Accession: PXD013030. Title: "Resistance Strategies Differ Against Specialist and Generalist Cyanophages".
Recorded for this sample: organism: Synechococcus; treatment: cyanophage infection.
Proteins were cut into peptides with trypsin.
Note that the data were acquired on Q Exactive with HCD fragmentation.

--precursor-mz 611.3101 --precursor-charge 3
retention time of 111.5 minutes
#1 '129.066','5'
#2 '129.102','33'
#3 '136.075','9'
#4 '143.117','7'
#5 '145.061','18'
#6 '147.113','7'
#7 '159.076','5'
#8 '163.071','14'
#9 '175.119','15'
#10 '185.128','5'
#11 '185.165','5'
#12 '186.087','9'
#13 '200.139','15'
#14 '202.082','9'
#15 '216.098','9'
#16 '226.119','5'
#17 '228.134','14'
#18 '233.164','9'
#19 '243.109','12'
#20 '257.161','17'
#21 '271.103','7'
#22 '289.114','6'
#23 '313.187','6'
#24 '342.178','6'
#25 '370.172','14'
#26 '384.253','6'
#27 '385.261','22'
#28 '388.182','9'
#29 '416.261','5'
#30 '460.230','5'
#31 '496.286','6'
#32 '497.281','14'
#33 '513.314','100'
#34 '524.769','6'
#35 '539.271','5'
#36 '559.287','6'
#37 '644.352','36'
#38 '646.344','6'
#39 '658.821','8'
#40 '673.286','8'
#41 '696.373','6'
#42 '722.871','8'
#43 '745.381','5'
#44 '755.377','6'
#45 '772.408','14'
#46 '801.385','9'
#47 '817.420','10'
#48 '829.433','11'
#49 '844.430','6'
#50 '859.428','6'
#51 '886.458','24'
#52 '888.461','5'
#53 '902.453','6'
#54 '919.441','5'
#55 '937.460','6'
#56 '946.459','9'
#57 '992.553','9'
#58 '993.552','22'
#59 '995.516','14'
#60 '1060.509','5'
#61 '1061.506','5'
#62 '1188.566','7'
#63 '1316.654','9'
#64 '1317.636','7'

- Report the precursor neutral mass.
  1830.908 Da, which is the difference m/z − 1.00728 multiplied by 3.

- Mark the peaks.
  175.119 [y_1+] | 416.261 [y_3+] | 513.314 [y_4+] | 257.161 [y_4++] | 644.352 [y_5+] | 772.408 [y_6+] | 829.433 [y_7+] | 886.458 [y_8+] | 658.821 [y_12++] | 722.871 [y_13++] | 844.430 [y_16++] | 145.061 [b_2+] | 202.082 [b_3+] | 289.114 [b_4+] | 388.182 [b_5+] | 817.420 [b_9+] | 946.459 [b_10+] | 1060.509 [b_12+] | 1188.566 [b_13+] | 496.286 [y_4-NH3+] | 271.103 [b_4-H2O+] | 370.172 [b_5-H2O+] | 186.087 [int GQ] | 243.109 [int GGQ] | 1061.506 [b_12+ 13C]

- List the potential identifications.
  * SGGSVKPGFEGGQMPLQR - high, 99%

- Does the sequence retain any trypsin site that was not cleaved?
  It has none.